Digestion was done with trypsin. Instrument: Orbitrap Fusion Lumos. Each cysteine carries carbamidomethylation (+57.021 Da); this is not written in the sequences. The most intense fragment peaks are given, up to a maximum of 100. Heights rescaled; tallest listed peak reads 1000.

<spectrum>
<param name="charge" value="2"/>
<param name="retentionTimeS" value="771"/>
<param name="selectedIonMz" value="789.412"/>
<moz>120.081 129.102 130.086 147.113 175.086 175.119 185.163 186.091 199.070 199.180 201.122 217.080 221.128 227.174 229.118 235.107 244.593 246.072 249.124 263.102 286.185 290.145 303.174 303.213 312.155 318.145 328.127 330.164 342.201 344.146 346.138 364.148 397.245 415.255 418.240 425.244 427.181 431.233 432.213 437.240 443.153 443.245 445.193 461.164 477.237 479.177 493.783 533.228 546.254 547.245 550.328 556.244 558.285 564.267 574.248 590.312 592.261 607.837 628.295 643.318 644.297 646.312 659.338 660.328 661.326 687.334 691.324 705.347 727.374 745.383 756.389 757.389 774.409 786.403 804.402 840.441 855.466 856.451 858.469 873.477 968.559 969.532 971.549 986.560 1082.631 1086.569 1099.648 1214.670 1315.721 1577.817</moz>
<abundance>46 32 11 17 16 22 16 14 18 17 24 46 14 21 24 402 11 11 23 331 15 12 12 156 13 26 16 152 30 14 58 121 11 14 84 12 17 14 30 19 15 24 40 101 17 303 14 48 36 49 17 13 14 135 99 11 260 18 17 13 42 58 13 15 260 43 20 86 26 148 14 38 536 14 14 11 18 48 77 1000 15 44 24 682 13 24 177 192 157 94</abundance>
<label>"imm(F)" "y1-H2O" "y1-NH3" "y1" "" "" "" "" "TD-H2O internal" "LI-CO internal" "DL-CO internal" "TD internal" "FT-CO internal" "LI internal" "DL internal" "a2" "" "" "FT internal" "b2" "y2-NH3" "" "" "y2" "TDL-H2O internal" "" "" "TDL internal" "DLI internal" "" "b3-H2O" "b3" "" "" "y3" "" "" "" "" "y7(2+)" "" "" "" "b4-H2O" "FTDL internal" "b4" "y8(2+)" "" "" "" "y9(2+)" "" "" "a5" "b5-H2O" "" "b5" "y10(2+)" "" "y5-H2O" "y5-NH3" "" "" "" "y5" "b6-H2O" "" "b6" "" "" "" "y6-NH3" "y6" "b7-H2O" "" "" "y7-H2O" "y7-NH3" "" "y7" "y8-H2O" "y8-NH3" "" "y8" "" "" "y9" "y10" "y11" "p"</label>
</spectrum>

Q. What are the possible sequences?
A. {"DFTDLIVINEDRK": 0.99}